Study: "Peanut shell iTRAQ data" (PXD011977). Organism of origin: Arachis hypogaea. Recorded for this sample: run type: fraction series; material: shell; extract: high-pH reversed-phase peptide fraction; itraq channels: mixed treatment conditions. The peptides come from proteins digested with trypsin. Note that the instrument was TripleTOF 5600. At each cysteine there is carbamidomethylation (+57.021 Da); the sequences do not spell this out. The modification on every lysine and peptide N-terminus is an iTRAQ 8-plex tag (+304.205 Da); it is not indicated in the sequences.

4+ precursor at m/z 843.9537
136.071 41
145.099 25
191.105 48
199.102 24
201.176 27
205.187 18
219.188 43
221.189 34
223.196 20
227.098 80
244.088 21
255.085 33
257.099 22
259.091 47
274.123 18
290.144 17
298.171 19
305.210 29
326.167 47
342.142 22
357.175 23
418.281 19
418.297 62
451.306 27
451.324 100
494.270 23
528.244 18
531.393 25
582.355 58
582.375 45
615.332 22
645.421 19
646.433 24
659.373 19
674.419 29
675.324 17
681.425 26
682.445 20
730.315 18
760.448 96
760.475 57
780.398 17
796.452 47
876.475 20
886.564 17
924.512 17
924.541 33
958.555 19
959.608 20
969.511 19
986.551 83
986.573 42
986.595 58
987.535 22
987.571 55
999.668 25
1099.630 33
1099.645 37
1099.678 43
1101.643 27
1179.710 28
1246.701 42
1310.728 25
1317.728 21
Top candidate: ILNDPELM[Oxidation]AAFSDPEVMAALQDVMK
Estimated confidence: likely
Not ruled out: ILNDPELMAAFSDPEVM[Oxidation]AALQDVMK (long shot)
The fragments leave the site open.
Observed mass: 3371.786 Da
Labelled peaks for the leading candidate:
- MAA internal, 274.123
- LQD internal, 357.175
- b1, 418.297
- y1, 451.324
- y2, 582.355
- b3, 645.421
- y3, 681.425
- b4, 760.448
- y4, 796.452
- y5, 924.512
- a6, 958.555
- b6-NH3, 969.511
- b6, 986.551
- b7, 1099.630
- y9, 1310.728
- b9, 1317.728